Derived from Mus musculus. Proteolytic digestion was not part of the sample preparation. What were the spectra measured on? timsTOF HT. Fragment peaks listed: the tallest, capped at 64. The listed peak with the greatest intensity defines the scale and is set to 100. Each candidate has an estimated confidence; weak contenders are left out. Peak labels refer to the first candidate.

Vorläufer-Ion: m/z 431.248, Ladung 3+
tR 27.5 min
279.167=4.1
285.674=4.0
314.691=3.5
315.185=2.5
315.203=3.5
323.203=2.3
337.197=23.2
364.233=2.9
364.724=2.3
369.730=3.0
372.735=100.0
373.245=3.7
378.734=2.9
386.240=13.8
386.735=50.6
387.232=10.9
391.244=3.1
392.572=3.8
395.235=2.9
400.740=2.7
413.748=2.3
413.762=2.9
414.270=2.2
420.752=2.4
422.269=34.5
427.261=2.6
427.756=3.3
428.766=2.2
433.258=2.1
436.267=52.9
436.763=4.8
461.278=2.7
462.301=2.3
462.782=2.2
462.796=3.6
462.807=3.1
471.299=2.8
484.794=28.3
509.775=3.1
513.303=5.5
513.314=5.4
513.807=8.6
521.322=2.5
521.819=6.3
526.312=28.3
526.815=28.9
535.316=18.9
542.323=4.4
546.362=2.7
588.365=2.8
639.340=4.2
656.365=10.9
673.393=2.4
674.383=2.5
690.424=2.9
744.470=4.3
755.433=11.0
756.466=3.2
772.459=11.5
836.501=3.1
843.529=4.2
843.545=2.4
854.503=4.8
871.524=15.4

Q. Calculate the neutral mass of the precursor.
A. Result 1290.722 Da; calc: (m/z − 1.00728) × 3.

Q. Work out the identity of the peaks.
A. 337.20 = b5++; 386.74 = b6++; 427.26 = b7-H2O++; 427.76 = b7-NH3++; 436.27 = b7++; 484.79 = b8++; 526.31 = b9-H2O++; 526.82 = b9-H2O++ isotope; 535.32 = b9++; 542.32 = b4-NH3; 656.37 = b5-NH3; 673.39 = b5; 755.43 = b6-NH3; 772.46 = b6; 843.53 = a7; 854.50 = b7-NH3; 871.52 = b7

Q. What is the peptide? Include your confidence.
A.
1) RRFVNVVPTFG, 99%

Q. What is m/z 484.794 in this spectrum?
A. The peak at m/z 484.794 is assigned to b8++, which represents the first 8 residues (RRFVNVVP), charge 2+.